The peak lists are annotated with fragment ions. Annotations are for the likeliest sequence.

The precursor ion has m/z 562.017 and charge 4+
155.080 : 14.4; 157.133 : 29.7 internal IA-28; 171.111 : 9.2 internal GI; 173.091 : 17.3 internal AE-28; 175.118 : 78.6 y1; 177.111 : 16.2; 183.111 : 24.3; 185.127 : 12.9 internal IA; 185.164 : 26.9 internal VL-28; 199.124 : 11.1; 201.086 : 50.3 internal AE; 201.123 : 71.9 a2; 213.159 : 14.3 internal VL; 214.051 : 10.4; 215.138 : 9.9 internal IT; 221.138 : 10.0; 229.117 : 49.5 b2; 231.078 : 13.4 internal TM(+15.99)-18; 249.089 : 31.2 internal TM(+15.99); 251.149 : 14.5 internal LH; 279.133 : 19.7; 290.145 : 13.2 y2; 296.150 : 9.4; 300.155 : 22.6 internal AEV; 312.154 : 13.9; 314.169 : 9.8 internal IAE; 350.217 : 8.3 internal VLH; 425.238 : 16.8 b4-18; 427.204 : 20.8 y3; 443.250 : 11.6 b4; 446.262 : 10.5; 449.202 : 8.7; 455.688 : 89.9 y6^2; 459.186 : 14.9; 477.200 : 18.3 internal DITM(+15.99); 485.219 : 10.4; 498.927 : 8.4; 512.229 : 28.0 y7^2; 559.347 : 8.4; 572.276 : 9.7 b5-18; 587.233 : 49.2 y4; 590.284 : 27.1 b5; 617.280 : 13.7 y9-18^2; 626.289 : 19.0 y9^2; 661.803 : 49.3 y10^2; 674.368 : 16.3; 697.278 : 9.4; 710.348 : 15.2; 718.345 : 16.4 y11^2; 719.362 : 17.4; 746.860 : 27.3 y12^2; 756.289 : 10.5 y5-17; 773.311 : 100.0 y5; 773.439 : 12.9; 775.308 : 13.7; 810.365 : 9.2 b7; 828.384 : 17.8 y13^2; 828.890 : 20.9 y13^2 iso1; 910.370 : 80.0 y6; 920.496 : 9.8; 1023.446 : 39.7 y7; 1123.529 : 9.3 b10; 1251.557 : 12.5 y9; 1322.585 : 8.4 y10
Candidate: IDITM(+15.99)YGIAEVLHWC(+57.02)HDR - 0.99
Chemical formula: C99H149N27O29S2; Theoretical neutral mass: 2244.0456 Da; Share of listed intensity explained: 81%; Species: Nitrospira moscoviensis

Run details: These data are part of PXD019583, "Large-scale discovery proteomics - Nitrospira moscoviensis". Source organism: Nitrospira moscoviensis. Experimental condition: run type: fraction series; strain: M-1; genome: NZ_CP011801.1; material: cells; medium: NOB mineral salts medium with nitrite; setting: membrane bioreactor, steady state; extract: soluble protein fraction, high pH reversed-phase fractionated; fraction: high pH fraction 6. Digest: trypsin. The measurements were made on Q Exactive.